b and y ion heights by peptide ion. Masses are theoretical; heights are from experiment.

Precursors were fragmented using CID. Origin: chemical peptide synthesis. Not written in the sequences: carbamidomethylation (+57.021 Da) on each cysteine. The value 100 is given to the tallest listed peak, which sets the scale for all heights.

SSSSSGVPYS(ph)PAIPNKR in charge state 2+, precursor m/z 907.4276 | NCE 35
303.214 (Intensität 1) (y2)
349.135 (Intensität 1) (b4)
514.310 (Intensität 100) (y4)
563.276 (Intensität 7) (y9 2+)
592.257 (Intensität 13) (b7)
611.803 (Intensität 8) (y10 2+)
627.394 (Intensität 10) (y5)
661.337 (Intensität 8) (y11 2+)
689.310 (Intensität 2) (b8)
689.848 (Intensität 2) (y12 2+)
698.431 (Intensität 2) (y6)
733.364 (Intensität 5) (y13 2+)
776.880 (Intensität 3) (y14 2+)
795.484 (Intensität 47) (y7)
820.396 (Intensität 2) (y15 2+)
852.373 (Intensität 2) (b9)
863.912 (Intensität 5) (y16 2+)
962.482 (Intensität 2) (y8)
1125.545 (Intensität 14) (y9)
1187.462 (Intensität 3) (b12)
1222.598 (Intensität 53) (y10)
1300.546 (Intensität 19) (b13)

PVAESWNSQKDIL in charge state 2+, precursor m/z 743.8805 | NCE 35
245.186 (Intensität 6) (y2)
268.166 (Intensität 6) (b3)
397.208 (Intensität 11) (b4)
484.240 (Intensität 11) (b5)
488.308 (Intensität 8) (y4)
502.264 (Intensität 6) (y8 2+)
545.780 (Intensität 11) (y9 2+)
564.278 (Intensität 6) (b10 2+)
610.301 (Intensität 6) (y10 2+)
616.366 (Intensität 6) (y5)
621.791 (Intensität 97) (b11 2+)
645.820 (Intensität 11) (y11 2+)
670.320 (Intensität 53) (b6)
678.333 (Intensität 100) (b12 2+)
695.354 (Intensität 6) (y12 2+)
703.398 (Intensität 14) (y6)
784.362 (Intensität 8) (b7)
817.441 (Intensität 14) (y7)
871.394 (Intensität 11) (b8)
999.453 (Intensität 17) (b9)
1003.521 (Intensität 11) (y8)
1090.553 (Intensität 17) (y9)
1127.548 (Intensität 8) (b10)
1219.595 (Intensität 6) (y10)
1242.575 (Intensität 11) (b11)
1290.632 (Intensität 8) (y11)

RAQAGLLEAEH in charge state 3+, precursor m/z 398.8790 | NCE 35
143.063 (Intensität 1) (y2 2+)
156.077 (Intensität 16) (y1)
214.124 (Intensität 2) (b4 2+)
228.146 (Intensität 2) (b2)
242.635 (Intensität 10) (b5 2+)
243.103 (Intensität 10) (y4 2+)
285.119 (Intensität 13) (y2)
299.645 (Intensität 74) (y5 2+)
356.156 (Intensität 100) (y3)
384.698 (Intensität 53) (y7 2+)
420.240 (Intensität 31) (b8 2+)
427.241 (Intensität 5) (b4)
455.759 (Intensität 23) (b9 2+)
484.263 (Intensität 32) (b5)
485.199 (Intensität 77) (y4)
519.764 (Intensität 14) (y10 2+)
597.347 (Intensität 62) (b6)
598.283 (Intensität 52) (y5)
710.431 (Intensität 5) (b7)
711.367 (Intensität 4) (y6)

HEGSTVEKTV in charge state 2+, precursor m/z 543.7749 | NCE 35
219.134 (Intensität 28) (y2)
267.109 (Intensität 38) (b2)
306.143 (Intensität 2) (b6 2+)
347.229 (Intensität 12) (y3)
411.162 (Intensität 6) (b4)
434.712 (Intensität 3) (b8 2+)
476.271 (Intensität 78) (y4)
485.235 (Intensität 98) (b9 2+)
512.210 (Intensität 6) (b5)
575.340 (Intensität 3) (y5)
611.278 (Intensität 35) (b6)
676.388 (Intensität 2) (y6)
740.321 (Intensität 74) (b7)
763.420 (Intensität 3) (y7)
820.441 (Intensität 49) (y8)
868.416 (Intensität 100) (b8)
949.484 (Intensität 20) (y9)

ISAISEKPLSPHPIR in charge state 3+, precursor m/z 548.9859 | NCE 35
175.119 (Intensität 2) (y1)
201.123 (Intensität 8) (b2)
261.661 (Intensität 6) (y4 2+)
272.160 (Intensität 10) (b3)
310.187 (Intensität 12) (y5 2+)
353.703 (Intensität 3) (y6 2+)
385.245 (Intensität 24) (b4)
458.772 (Intensität 27) (y8 2+)
470.279 (Intensität 2) (b9 2+)
472.277 (Intensität 2) (b5)
513.795 (Intensität 5) (b10 2+)
522.315 (Intensität 19) (y4)
587.341 (Intensität 9) (y10 2+)
601.319 (Intensität 4) (b6)
619.367 (Intensität 11) (y5)
630.857 (Intensität 100) (y11 2+)
679.377 (Intensität 1) (b13 2+)
687.399 (Intensität 33) (y12 2+)
706.399 (Intensität 4) (y6)
722.917 (Intensität 74) (y13 2+)
729.414 (Intensität 1) (b7)
735.919 (Intensität 4) (b14 2+)
766.433 (Intensität 68) (y14 2+)
819.484 (Intensität 2) (y7)
826.467 (Intensität 2) (b8)
916.536 (Intensität 11) (y8)
939.551 (Intensität 1) (b9)
1026.583 (Intensität 5) (b10)

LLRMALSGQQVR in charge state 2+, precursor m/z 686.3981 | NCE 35
227.175 (Intensität 9) (b2)
274.187 (Intensität 5) (y2)
337.683 (Intensität 1) (y6 2+)
383.277 (Intensität 28) (b3)
393.239 (Intensität 2) (b7 2+)
402.246 (Intensität 11) (y3)
421.749 (Intensität 4) (b8 2+)
429.743 (Intensität 5) (y8 2+)
485.779 (Intensität 11) (b9 2+)
495.263 (Intensität 3) (y9 2+)
514.317 (Intensität 14) (b4)
530.305 (Intensität 7) (y4)
549.808 (Intensität 11) (b10 2+)
573.314 (Intensität 34) (y10 2+)
585.354 (Intensität 50) (b5)
587.326 (Intensität 32) (y5)
599.342 (Intensität 7) (b11 2+)
629.856 (Intensität 13) (y11 2+)
674.358 (Intensität 53) (y6)
698.438 (Intensität 26) (b6)
785.470 (Intensität 19) (b7)
787.442 (Intensität 50) (y7)
842.492 (Intensität 11) (b8)
858.479 (Intensität 62) (y8)
970.550 (Intensität 26) (b9)
989.520 (Intensität 100) (y9)
1098.609 (Intensität 26) (b10)
1145.621 (Intensität 1) (y10)
1197.677 (Intensität 44) (b11)

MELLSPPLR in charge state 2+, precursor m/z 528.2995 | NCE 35
175.119 (Intensität 3) (y1)
261.090 (Intensität 31) (b2)
341.716 (Intensität 1) (y6 2+)
374.174 (Intensität 38) (b3)
385.256 (Intensität 2) (y3)
398.258 (Intensität 9) (y7 2+)
462.779 (Intensität 4) (y8 2+)
482.309 (Intensität 82) (y4)
487.258 (Intensität 57) (b4)
569.341 (Intensität 100) (y5)
574.291 (Intensität 46) (b5)
671.343 (Intensität 1) (b6)
682.425 (Intensität 36) (y6)
795.509 (Intensität 47) (y7)
881.480 (Intensität 3) (b8)
924.551 (Intensität 3) (y8)

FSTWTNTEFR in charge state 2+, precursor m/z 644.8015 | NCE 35
235.108 (Intensität 6) (b2)
322.187 (Intensität 23) (y2)
451.230 (Intensität 13) (y3)
477.227 (Intensität 6) (y7 2+)
522.235 (Intensität 6) (b4)
527.751 (Intensität 45) (y8 2+)
552.278 (Intensität 16) (y4)
571.267 (Intensität 6) (y9 2+)
623.282 (Intensität 6) (b5)
666.321 (Intensität 39) (y5)
767.368 (Intensität 100) (y6)
953.448 (Intensität 42) (y7)
967.416 (Intensität 3) (b8)
1054.495 (Intensität 29) (y8)
1141.527 (Intensität 6) (y9)

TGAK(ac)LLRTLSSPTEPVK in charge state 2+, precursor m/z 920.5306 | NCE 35
343.234 (Intensität 32) (y3)
400.219 (Intensität 3) (b4)
472.277 (Intensität 2) (y4)
498.814 (Intensität 1) (b9 2+)
513.303 (Intensität 2) (b5)
529.790 (Intensität 1) (y10 2+)
542.330 (Intensität 2) (b10 2+)
573.324 (Intensität 1) (y5)
585.846 (Intensität 2) (b11 2+)
626.387 (Intensität 3) (b6)
634.372 (Intensität 1) (b12 2+)
664.383 (Intensität 2) (y12 2+)
670.377 (Intensität 32) (y6)
684.896 (Intensität 1) (b13 2+)
720.925 (Intensität 2) (y13 2+)
749.417 (Intensität 3) (b14 2+)
757.409 (Intensität 14) (y7)
782.488 (Intensität 8) (b7)
797.944 (Intensität 4) (b15 2+)
805.977 (Intensität 6) (y14 2+)
841.496 (Intensität 5) (y15 2+)
844.441 (Intensität 12) (y8)
847.478 (Intensität 6) (b16 2+)
870.007 (Intensität 4) (y16 2+)
883.536 (Intensität 6) (b8)
957.525 (Intensität 4) (y9)
996.620 (Intensität 22) (b9)
1058.573 (Intensität 8) (y10)
1083.652 (Intensität 26) (b10)
1170.684 (Intensität 59) (b11)
1214.674 (Intensität 5) (y11)
1267.737 (Intensität 1) (b12)
1327.758 (Intensität 5) (y12)
1368.785 (Intensität 10) (b13)
1440.842 (Intensität 2) (y13)
1497.827 (Intensität 100) (b14)
1594.880 (Intensität 1) (b15)
1693.948 (Intensität 9) (b16)

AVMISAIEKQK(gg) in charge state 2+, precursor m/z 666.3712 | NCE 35
261.156 (Intensität 31) (y1)
302.153 (Intensität 28) (b3)
380.222 (Intensität 4) (y5 2+)
389.214 (Intensität 19) (y2)
415.237 (Intensität 18) (b4)
415.740 (Intensität 4) (y6 2+)
459.256 (Intensität 12) (y7 2+)
472.268 (Intensität 7) (b9 2+)
502.269 (Intensität 14) (b5)
515.798 (Intensität 33) (y8 2+)
517.309 (Intensität 62) (y3)
536.297 (Intensität 11) (b10 2+)
573.307 (Intensität 42) (b6)
581.318 (Intensität 64) (y9 2+)
630.853 (Intensität 35) (y10 2+)
646.352 (Intensität 81) (y4)
686.391 (Intensität 26) (b7)
759.436 (Intensität 83) (y5)
815.433 (Intensität 23) (b8)
830.473 (Intensität 53) (y6)
917.505 (Intensität 100) (y7)
943.528 (Intensität 20) (b9)
1030.589 (Intensität 18) (y8)
1071.587 (Intensität 36) (b10)
1161.630 (Intensität 4) (y9)

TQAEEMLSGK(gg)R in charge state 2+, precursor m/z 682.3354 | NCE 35
230.114 (Intensität 18) (b2)
301.151 (Intensität 10) (b3)
417.257 (Intensität 8) (y2)
430.193 (Intensität 8) (b4)
467.742 (Intensität 2) (y7 2+)
474.278 (Intensität 55) (y3)
559.236 (Intensität 10) (b5)
561.310 (Intensität 100) (y4)
567.782 (Intensität 20) (y9 2+)
631.812 (Intensität 3) (y10 2+)
674.394 (Intensität 46) (y5)
690.276 (Intensität 4) (b6)
803.360 (Intensität 17) (b7)
805.435 (Intensität 44) (y6)
890.392 (Intensität 10) (b8)
934.477 (Intensität 39) (y7)
947.414 (Intensität 1) (b9)
1063.520 (Intensität 29) (y8)
1134.557 (Intensität 62) (y9)
1189.552 (Intensität 10) (b10)

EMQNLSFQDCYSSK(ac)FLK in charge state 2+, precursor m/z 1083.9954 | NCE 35
389.149 (Intensität 2) (b3)
407.265 (Intensität 7) (y3)
503.192 (Intensität 2) (b4)
537.768 (Intensität 2) (y8 2+)
577.371 (Intensität 6) (y4)
616.276 (Intensität 12) (b5)
664.403 (Intensität 18) (y5)
703.308 (Intensität 8) (b6)
751.435 (Intensität 35) (y6)
776.361 (Intensität 1) (y12 2+)
832.903 (Intensität 5) (y13 2+)
850.376 (Intensität 6) (b7)
889.925 (Intensität 4) (y14 2+)
914.498 (Intensität 12) (y7)
953.954 (Intensität 15) (y15 2+)
954.401 (Intensität 2) (b15 2+)
978.435 (Intensität 12) (b8)
1010.943 (Intensität 4) (b16 2+)
1019.474 (Intensität 17) (y16 2+)
1074.529 (Intensität 29) (y8)
1189.556 (Intensität 56) (y9)
1253.493 (Intensität 1) (b10)
1317.614 (Intensität 53) (y10)
1416.556 (Intensität 8) (b11)
1464.683 (Intensität 47) (y11)
1503.588 (Intensität 6) (b12)
1551.715 (Intensität 100) (y12)
1590.620 (Intensität 1) (b13)
1664.799 (Intensität 11) (y13)
1760.725 (Intensität 3) (b14)
1778.842 (Intensität 8) (y14)
1907.794 (Intensität 2) (b15)

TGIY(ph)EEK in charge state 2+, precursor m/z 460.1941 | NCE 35
147.113 (Intensität 3) (y1)
159.076 (Intensität 9) (b2)
272.160 (Intensität 8) (b3)
276.155 (Intensität 30) (y2)
381.159 (Intensität 42) (y5 2+)
405.198 (Intensität 6) (y3)
409.670 (Intensität 17) (y6 2+)
515.190 (Intensität 7) (b4)
644.233 (Intensität 39) (b5)
648.228 (Intensität 100) (y4)
761.312 (Intensität 45) (y5)
773.275 (Intensität 7) (b6)
818.333 (Intensität 24) (y6)

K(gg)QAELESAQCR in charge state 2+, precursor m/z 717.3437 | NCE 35
335.150 (Intensität 8) (y2)
371.204 (Intensität 24) (b2)
407.209 (Intensität 10) (b6 2+)
442.241 (Intensität 20) (b3)
463.208 (Intensität 16) (y3)
496.727 (Intensität 3) (y8 2+)
534.245 (Intensität 17) (y4)
571.283 (Intensität 24) (b4)
596.275 (Intensität 2) (y10 2+)
621.277 (Intensität 58) (y5)
630.288 (Intensität 2) (b10 2+)
684.367 (Intensität 30) (b5)
750.320 (Intensität 43) (y6)
813.410 (Intensität 26) (b6)
863.404 (Intensität 51) (y7)
900.442 (Intensität 6) (b7)
971.479 (Intensität 11) (b8)
992.447 (Intensität 44) (y8)
1063.484 (Intensität 100) (y9)
1099.538 (Intensität 7) (b9)
1191.542 (Intensität 6) (y10)
1259.568 (Intensität 3) (b10)